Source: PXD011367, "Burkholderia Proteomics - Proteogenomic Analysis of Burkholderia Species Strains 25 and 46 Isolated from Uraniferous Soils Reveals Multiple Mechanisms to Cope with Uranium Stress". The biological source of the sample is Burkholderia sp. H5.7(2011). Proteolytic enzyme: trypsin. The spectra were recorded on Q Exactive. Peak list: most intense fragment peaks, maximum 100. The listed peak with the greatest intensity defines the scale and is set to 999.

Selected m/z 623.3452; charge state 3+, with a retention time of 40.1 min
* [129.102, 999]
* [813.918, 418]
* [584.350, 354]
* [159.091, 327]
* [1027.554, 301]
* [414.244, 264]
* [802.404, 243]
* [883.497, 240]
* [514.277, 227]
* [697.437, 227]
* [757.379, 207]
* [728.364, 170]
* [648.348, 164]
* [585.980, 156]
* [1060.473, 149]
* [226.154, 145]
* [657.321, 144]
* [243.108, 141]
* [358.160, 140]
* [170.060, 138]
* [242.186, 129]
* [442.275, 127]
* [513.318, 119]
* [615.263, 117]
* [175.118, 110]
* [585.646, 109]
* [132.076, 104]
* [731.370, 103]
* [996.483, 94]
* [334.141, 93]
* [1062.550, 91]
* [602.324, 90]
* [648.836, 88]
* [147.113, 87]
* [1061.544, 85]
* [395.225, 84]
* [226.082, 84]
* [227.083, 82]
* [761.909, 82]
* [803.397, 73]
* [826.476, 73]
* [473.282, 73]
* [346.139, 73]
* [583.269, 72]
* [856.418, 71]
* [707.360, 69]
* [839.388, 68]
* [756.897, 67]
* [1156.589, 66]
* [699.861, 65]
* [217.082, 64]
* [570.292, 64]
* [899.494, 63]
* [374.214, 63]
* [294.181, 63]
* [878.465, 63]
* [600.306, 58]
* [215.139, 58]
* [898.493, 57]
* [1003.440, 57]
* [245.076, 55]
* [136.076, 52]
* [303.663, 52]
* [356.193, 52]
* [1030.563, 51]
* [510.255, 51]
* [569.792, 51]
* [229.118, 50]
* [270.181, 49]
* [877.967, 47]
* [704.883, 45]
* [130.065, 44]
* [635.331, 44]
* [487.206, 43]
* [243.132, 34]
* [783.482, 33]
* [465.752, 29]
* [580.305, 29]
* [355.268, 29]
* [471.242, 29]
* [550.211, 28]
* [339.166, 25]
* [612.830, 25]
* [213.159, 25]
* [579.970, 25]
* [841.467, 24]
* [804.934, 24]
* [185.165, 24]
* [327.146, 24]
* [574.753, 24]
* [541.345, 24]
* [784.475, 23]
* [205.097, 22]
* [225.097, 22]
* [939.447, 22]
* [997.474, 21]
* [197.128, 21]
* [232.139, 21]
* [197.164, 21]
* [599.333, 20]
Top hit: IKLDEIEPKAEEVAAGR
Reliability: almost certain
Elemental formula: C81H138N22O28; Theoretical neutral mass: 1867.0051 Da; Cleavages seen: 15 of 16; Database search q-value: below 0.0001; Neutral mass: 1867.014 Da; Order taken from the database: none
Peak annotations:
ion	m/z
y_15²⁺	813.918
y_10	1027.554
y_8	802.404
y_10²⁺	514.277
y_14²⁺	757.379
y_16³⁺ iso1	585.980
internal LDE	358.160
b_2	242.186
y_1	175.118
y_16³⁺	585.646
y_7	731.370
y_6	602.324
y_5	473.282
y_11	1156.589
y_13²⁺	699.861
y_11-NH3²⁺	570.292
y_4	374.214
y_16²⁺ iso1	878.465
y_11-H2O²⁺	569.792
y_16²⁺	877.967
y_12²⁺	635.331
internal DEIE	487.206
y_9²⁺	465.752
b_3	355.268
internal LDEI	471.242
b_7	841.467
y_2	232.139
b_5	599.333